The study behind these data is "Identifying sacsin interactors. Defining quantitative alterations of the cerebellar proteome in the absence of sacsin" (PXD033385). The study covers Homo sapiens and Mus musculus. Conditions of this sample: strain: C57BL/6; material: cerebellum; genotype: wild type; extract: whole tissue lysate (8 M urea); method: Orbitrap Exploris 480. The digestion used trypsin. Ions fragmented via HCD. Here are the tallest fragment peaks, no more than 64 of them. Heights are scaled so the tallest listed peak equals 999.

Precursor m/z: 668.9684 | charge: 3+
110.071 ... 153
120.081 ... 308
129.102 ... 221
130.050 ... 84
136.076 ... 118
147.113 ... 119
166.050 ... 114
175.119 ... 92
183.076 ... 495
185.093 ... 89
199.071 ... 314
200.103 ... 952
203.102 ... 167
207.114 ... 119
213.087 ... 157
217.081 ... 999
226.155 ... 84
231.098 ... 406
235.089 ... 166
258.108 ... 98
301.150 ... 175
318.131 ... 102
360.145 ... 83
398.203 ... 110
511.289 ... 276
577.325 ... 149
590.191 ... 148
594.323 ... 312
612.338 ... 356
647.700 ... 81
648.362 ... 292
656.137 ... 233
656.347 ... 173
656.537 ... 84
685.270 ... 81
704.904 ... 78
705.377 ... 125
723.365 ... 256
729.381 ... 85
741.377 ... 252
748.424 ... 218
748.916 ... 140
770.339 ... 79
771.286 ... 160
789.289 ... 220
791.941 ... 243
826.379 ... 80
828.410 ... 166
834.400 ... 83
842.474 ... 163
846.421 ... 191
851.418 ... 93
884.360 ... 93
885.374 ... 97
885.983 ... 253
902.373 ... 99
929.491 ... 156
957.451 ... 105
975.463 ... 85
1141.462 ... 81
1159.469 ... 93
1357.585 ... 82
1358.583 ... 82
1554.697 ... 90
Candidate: AQTEEDDLQEPKGDLTES
How sure: fairly high
Modified residues: none | Error: +1.3 ppm | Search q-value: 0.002 | Order not fixed by the main ion series: A1-Q2, E4-D7, P11-T16, E17-S18
Fragment ions:
* 183.08 = b2-NH3
* 200.10 = b2
* 217.08 = y2-H2O
* 235.09 = y2
* 301.15 = b3
* 318.13 = y3-H2O
* 398.20 = internal PKGD
* 511.29 = internal PKGDL
* 612.34 = internal PKGDLT
* 789.29 = b7
* 826.38 = b15-H2O^2
* 828.41 = y8-H2O
* 846.42 = y8
* 884.36 = b8-H2O
* 902.37 = b8
* 957.45 = y9-H2O
* 975.46 = y9
* 1141.46 = b10-H2O
* 1159.47 = b10